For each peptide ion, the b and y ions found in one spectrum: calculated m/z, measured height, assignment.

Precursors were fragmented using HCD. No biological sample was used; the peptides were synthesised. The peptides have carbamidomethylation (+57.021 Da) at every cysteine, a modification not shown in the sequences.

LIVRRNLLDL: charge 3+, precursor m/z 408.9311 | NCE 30
<peaks>
> 132.102 170 <y1>
> 227.175 30 <b2>
> 247.129 70 <y2>
> 376.748 100 <b6++>
> 433.290 160 <b7++>
> 489.832 140 <b8++>
> 499.809 260 <y8++>
> 547.346 999 <b9++>
> 556.351 200 <y9++>
</peaks>

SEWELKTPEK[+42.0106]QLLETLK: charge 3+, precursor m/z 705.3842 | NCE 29
<peaks>
> 147.113 170 <y1>
> 217.082 869 <b2>
> 260.197 120 <y2>
> 361.245 210 <y3>
> 403.161 230 <b3>
> 490.287 240 <y4>
> 507.813 90 <y8++>
> 532.204 190 <b4>
> 603.371 450 <y5>
> 620.861 460 <y10++>
> 645.288 110 <b5>
> 671.385 260 <y11++>
> 699.849 30 <b11++>
> 716.455 490 <y6>
> 735.432 559 <y12++>
> 756.391 20 <b12++>
> 773.383 20 <b6>
> 791.974 829 <y13++>
> 844.514 350 <y7>
> 856.496 599 <y14++>
> 874.430 130 <b7>
> 949.535 999 <y15++>
> 1014.619 180 <y8>
> 1100.526 50 <b9>
> 1143.662 60 <y9>
> 1240.715 669 <y10>
> 1341.762 330 <y11>
> 1469.857 20 <y12>
</peaks>

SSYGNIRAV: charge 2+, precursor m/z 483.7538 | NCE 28
<peaks>
> 118.086 20 <y1>
> 175.071 170 <b2>
> 189.123 30 <y2>
> 345.224 120 <y3>
> 395.156 10 <b4>
> 396.722 220 <y7++>
> 440.238 20 <y8++>
> 458.309 130 <y4>
> 572.352 220 <y5>
> 629.373 999 <y6>
> 778.384 20 <b7>
> 792.436 579 <y7>
> 849.421 10 <b8>
> 879.468 40 <y8>
</peaks>

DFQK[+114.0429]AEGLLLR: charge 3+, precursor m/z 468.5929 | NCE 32
<peaks>
> 175.119 220 <y1>
> 201.147 30 <y3++>
> 257.689 10 <y4++>
> 263.103 170 <b2>
> 288.203 310 <y2>
> 317.153 10 <b4++>
> 391.161 90 <b3>
> 401.287 699 <y3>
> 507.309 70 <y8++>
> 514.371 160 <y4>
> 571.393 999 <y5>
> 633.299 40 <b4>
> 700.435 470 <y6>
> 704.336 30 <b5>
> 771.472 340 <y7>
> 890.400 20 <b7>
> 1003.484 10 <b8>
> 1013.610 10 <y8>
</peaks>

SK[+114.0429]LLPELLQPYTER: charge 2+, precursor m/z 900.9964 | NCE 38
<peaks>
> 175.119 80 <y1>
> 304.162 20 <y2>
> 330.177 90 <b2>
> 405.209 20 <y3>
> 443.261 230 <b3>
> 556.345 70 <b4>
> 568.273 10 <y4>
> 665.325 200 <y5>
> 793.384 70 <y6>
> 906.468 80 <y7>
> 1019.552 120 <y8>
> 1148.595 50 <y9>
> 1245.647 999 <y10>
> 1358.731 170 <y11>
> 1471.816 140 <y12>
</peaks>

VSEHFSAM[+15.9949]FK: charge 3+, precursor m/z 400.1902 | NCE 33
<peaks>
> 147.113 575 <y1>
> 187.108 61 <b2>
> 294.181 585 <y2>
> 344.158 10 <b6++>
> 441.217 212 <y3>
> 442.210 999 <y7++>
> 506.731 40 <y8++>
> 512.254 172 <y4>
> 550.247 252 <y9++>
> 599.286 636 <y5>
> 746.354 656 <y6>
> 883.413 101 <y7>
</peaks>

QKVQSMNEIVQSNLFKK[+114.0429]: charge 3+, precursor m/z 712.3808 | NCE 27
<peaks>
> 257.161 40 <b2>
> 261.156 230 <y1>
> 356.229 90 <b3>
> 389.251 370 <y2>
> 473.227 400 <b8++>
> 484.288 80 <b4>
> 489.772 100 <y7++>
> 529.769 180 <b9++>
> 536.319 460 <y3>
> 539.306 130 <y8++>
> 579.303 90 <b10++>
> 643.332 80 <b11++>
> 649.403 210 <y4>
> 763.446 350 <y5>
> 800.412 80 <b14++>
> 816.403 80 <b7>
> 826.427 60 <y13++>
> 850.478 999 <y6>
> 890.457 60 <y14++>
> 939.991 90 <y15++>
> 945.446 509 <b8>
> 978.537 729 <y7>
> 1058.530 350 <b9>
> 1077.605 559 <y8>
> 1157.598 180 <b10>
> 1190.689 70 <y9>
</peaks>

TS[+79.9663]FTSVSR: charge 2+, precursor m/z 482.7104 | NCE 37
<peaks>
> 175.119 170 <y1>
> 262.151 140 <y2>
> 269.053 30 <b2>
> 361.219 150 <y3>
> 448.251 629 <y4>
> 549.299 999 <y5>
> 696.367 120 <y6>
</peaks>

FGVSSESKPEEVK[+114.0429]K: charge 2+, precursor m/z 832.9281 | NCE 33
<peaks>
> 147.113 130 <y1>
> 205.097 330 <b2>
> 304.166 130 <b3>
> 389.251 470 <y2>
> 391.198 100 <b4>
> 488.319 80 <y3>
> 589.272 130 <b11++>
> 607.272 70 <b6>
> 617.362 110 <y4>
> 637.833 70 <y10++>
> 681.349 270 <y11++>
> 730.883 100 <y12++>
> 759.394 130 <y13++>
> 759.875 90 <b13++>
> 822.399 140 <b8>
> 843.457 999 <y6>
> 971.552 200 <y7>
> 1058.584 410 <y8>
> 1177.537 90 <b11>
> 1187.627 150 <y9>
> 1274.659 180 <y10>
> 1276.606 160 <b12>
> 1361.691 300 <y11>
> 1518.743 70 <b13>
</peaks>

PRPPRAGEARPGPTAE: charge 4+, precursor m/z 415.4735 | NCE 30
<peaks>
> 148.060 480 <y1>
> 219.098 100 <y2>
> 254.161 100 <b2>
> 302.688 30 <b5++>
> 363.541 40 <b10+++>
> 414.899 529 <b12+++>
> 431.238 40 <b8++>
> 447.250 30 <b13+++>
> 480.932 999 <b14+++>
> 504.611 480 <b15+++>
> 521.278 10 <y15+++>
> 544.807 10 <b10++>
> 703.363 40 <y14++>
> 720.895 10 <b14++>
</peaks>